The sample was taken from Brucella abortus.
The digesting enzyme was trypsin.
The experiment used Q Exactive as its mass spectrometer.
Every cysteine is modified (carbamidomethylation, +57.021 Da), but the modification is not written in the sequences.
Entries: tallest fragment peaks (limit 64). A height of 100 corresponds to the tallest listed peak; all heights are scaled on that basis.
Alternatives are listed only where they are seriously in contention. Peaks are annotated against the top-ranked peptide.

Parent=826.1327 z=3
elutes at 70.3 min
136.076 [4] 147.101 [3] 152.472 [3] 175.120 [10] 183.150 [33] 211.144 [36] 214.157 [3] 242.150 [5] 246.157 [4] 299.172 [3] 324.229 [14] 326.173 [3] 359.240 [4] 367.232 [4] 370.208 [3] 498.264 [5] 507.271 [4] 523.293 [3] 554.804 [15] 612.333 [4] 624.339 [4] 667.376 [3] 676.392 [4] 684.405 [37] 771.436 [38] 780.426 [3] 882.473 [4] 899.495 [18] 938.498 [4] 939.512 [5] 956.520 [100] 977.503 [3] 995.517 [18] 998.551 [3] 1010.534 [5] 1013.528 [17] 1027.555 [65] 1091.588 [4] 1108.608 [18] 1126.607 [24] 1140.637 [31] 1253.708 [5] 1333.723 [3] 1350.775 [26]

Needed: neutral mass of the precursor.
2475.376 Da [(m/z − 1.00728) × 3].

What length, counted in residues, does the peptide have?
The peptide is 24 residues long.

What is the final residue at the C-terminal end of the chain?
That is arginine (R).

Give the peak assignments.
y1 +R at 175.120; y2 +A at 246.157; y3 +I at 359.240; y6 +PVE at 684.405; y7 +S at 771.436; y8 +Q at 899.495; y9 +G at 956.520; y10 +A at 1027.555; y11 +I at 1140.637; y13 +PI at 1350.775; b2 +QL at 242.150; b3 +G at 299.172; b10 at 1013.528; b11 +L at 1126.607; y6-NH3 at 667.376; y8-NH3 at 882.473; y10-NH3 at 1010.534; b5-NH3 at 523.293; b6-NH3 at 624.339; b8-NH3 at 780.426; b10-H2O at 995.517; b11-H2O at 1108.608; a2 at 214.157; internal LP-CO at 183.150; internal LP at 211.144; internal LPI at 324.229; internal PVE at 326.173; internal IAGQ at 370.208

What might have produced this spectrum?
QLGLQTGVDTLPIIAGQSPVEIAR (99%)

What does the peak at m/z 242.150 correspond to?
The peak at m/z 242.150 is b2: the first 2 residues (QL), charge 1+.

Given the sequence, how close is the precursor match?
theoretical_mz=826.1305; error=+2.7 ppm.